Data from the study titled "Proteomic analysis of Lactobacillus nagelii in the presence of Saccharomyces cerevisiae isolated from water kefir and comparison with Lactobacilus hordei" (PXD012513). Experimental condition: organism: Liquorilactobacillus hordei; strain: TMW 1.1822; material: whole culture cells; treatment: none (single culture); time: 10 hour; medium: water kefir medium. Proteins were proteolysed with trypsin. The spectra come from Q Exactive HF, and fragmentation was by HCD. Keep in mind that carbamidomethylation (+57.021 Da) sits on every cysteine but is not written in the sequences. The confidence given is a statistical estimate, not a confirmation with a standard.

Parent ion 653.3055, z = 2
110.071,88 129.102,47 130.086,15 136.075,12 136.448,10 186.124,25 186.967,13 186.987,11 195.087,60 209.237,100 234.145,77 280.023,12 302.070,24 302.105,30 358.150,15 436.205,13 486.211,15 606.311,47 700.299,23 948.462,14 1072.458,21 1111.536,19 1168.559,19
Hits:
1. HGYQVDGISDSK (0.99)
Modifications: none
Molecular formula: C55H84N16O21
Explained intensity: 68%
Backbone bonds with an ion: 7 of 11
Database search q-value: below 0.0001
Taxon: Liquorilactobacillus hordei
Peak assignments:
- Imm-H, 110.071
- y1-18, 129.102
- y1-17, 130.086
- Imm-Y, 136.075
- b2, 195.087
- y2, 234.145
- b3, 358.150
- y4, 436.205
- b4, 486.211
- y6, 606.311
- b6, 700.299
- y9, 948.462
- b10, 1072.458
- y10, 1111.536
- y11, 1168.559